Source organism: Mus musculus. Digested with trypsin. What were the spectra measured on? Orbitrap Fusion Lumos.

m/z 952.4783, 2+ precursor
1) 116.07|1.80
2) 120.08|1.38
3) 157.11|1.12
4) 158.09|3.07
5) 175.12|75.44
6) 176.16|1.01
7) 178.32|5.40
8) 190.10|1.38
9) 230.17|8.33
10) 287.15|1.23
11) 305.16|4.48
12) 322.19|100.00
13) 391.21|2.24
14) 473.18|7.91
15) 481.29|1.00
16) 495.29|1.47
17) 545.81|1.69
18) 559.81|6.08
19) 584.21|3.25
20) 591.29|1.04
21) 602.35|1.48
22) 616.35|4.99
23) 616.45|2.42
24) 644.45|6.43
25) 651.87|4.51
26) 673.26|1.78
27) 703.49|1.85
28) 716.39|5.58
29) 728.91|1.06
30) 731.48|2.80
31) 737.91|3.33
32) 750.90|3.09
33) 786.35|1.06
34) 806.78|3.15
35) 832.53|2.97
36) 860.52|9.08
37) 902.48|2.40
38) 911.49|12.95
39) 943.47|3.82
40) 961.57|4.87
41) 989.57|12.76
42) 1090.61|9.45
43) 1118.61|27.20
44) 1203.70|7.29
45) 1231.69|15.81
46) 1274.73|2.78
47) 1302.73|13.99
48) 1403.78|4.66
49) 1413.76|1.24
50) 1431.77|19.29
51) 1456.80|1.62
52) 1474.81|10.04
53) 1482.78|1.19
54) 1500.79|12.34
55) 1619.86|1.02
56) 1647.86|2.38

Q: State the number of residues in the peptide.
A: Residues: 12.

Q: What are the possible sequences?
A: {"[TMT6plex]-GK[TMT6plex]SEEELAEC[Trioxidation]FR": "90%"}

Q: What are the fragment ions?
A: {"y2": 322.19, "y1": 175.12, "b6": 1118.61, "b9": 1431.77, "b7": 1231.69, "b8": 1302.73, "b5": 989.57, "a6": 1090.61, "b4": 860.52, "tag ion": 230.17, "y3": 473.18, "a7": 1203.70, "b2": 644.45, "b6 2+": 559.81, "b9 2+": 716.39, "b7 2+": 616.35, "a5": 961.57, "a9": 1403.78, "b8 2+": 651.87, "y2-NH3": 305.16, "parent-H2O 2+": 943.47, "y4-H2O": 584.21, "y1-NH3": 158.09, "a4": 832.53, "b3": 731.48, "a8": 1274.73, "a2": 616.45, "a3": 703.49, "y5": 673.26, "imm. F": 120.08, "b9-H2O": 1413.76, "y1-H2O": 157.11, "y6": 786.35}

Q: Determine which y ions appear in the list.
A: y1, y2, y3, y5 and y6.

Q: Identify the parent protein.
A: Troponin C, skeletal muscle (Tnnc2, P20801), residues 90 to 101.